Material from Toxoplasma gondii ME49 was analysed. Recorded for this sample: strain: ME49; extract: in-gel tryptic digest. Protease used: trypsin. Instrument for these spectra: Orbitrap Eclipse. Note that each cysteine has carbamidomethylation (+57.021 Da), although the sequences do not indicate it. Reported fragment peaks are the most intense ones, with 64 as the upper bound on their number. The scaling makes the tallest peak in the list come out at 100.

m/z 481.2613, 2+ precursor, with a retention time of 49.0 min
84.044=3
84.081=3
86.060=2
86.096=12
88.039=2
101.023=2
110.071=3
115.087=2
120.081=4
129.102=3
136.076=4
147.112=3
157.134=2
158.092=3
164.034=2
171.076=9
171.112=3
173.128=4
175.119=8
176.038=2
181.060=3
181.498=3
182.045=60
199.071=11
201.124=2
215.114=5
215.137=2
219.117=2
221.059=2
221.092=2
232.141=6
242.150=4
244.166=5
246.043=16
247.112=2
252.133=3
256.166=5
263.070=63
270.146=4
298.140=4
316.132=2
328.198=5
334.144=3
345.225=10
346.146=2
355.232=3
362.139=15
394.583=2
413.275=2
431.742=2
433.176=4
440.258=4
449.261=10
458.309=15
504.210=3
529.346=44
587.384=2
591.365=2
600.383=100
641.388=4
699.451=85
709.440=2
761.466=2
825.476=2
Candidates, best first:
1. DM[Oxidation]VAAIIGR (prob. 99%)
PTMs: oxidation on M2 | Mass error: +1.9 ppm | Matched intensity: 71% | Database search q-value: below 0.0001 | Organism: Toxoplasma gondii | Order not shown by the fragments: D1-M2
Marked peaks:
84.044=3 = unassigned
84.081=3 = unassigned
86.060=2 = unassigned
86.096=12 = imm L/I
88.039=2 = a1
101.023=2 = unassigned
110.071=3 = unassigned
115.087=2 = unassigned
120.081=4 = unassigned
129.102=3 = unassigned
136.076=4 = unassigned
147.112=3 = unassigned
157.134=2 = unassigned
158.092=3 = y1-NH3
164.034=2 = unassigned
171.076=9 = unassigned
171.112=3 = internal VA
173.128=4 = unassigned
175.119=8 = y1
176.038=2 = unassigned
181.060=3 = unassigned
181.498=3 = unassigned
182.045=60 = unassigned
199.071=11 = b2-CH4SO
201.124=2 = unassigned
215.114=5 = y2-NH3
215.137=2 = unassigned
219.117=2 = internal M[Oxidation]V-CO
221.059=2 = unassigned
221.092=2 = unassigned
232.141=6 = y2
242.150=4 = internal VAA
244.166=5 = unassigned
246.043=16 = unassigned
247.112=2 = internal M[Oxidation]V
252.133=3 = unassigned
256.166=5 = internal AAI
263.070=63 = b2
270.146=4 = unassigned
298.140=4 = b3-CH4SO
316.132=2 = unassigned
328.198=5 = y3-NH3
334.144=3 = a3
345.225=10 = y3
346.146=2 = unassigned
355.232=3 = internal VAAI
362.139=15 = b3
394.583=2 = unassigned
413.275=2 = unassigned
431.742=2 = unassigned
433.176=4 = b4
440.258=4 = unassigned
449.261=10 = precursor-CH4SO++
458.309=15 = y4
504.210=3 = b5
529.346=44 = y5
587.384=2 = unassigned
591.365=2 = unassigned
600.383=100 = y6
641.388=4 = unassigned
699.451=85 = y7
709.440=2 = unassigned
761.466=2 = unassigned
825.476=2 = unassigned